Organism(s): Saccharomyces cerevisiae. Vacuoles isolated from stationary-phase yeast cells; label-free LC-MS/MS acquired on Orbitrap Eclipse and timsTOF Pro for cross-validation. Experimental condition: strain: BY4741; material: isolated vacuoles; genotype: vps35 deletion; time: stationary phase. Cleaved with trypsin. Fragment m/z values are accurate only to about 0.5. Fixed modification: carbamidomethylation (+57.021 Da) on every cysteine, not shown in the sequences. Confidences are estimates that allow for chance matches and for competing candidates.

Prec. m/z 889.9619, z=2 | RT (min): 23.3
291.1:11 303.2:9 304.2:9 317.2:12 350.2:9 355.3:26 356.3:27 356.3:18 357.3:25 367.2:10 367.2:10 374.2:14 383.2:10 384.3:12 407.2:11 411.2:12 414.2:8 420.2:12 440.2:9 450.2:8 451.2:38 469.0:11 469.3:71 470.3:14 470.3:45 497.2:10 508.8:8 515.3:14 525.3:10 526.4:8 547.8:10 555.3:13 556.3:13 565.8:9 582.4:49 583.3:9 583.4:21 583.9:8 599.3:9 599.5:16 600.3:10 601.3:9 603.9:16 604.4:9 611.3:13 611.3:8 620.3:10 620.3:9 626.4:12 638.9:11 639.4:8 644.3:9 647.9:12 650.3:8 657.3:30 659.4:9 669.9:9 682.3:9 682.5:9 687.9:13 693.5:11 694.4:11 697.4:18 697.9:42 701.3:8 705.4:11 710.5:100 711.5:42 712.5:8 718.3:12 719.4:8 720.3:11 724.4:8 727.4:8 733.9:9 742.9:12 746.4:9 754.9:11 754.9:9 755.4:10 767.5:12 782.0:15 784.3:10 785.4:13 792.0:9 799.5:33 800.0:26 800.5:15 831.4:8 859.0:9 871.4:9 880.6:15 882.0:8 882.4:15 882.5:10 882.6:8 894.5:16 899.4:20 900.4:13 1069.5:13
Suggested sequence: IIEILQGLNETSTNAY
ID confidence: 99%
Runners-up: -
PTMs: none
Monoisotopic mass: 1777.9098 Da
Precursor mass error: -0.3 ppm
Intensity explained: 33%
Backbone bonds with an ion: 9 of 15
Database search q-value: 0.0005
Protein match: V-type proton ATPase subunit C (VMA5, P31412)
Taxon: Saccharomyces cerevisiae
Neutral mass: 1777.909 Da
Annotation:
y3: 367.2
y5: 555.3
y7: 785.4
y8: 899.4
y10: 1069.5
b3: 356.3
b4: 469.3
b5: 582.4
b6: 710.5
b7: 767.5
b8: 880.6
y3-NH3: 350.2
y4-H2O: 450.2
b6-NH3: 693.5
a6: 682.5
y4-NH3 or b4-H2O: 451.2
b4 iso1: 470.3
b5 iso1: 583.3
b6 iso1: 711.5
y8 iso1: 900.4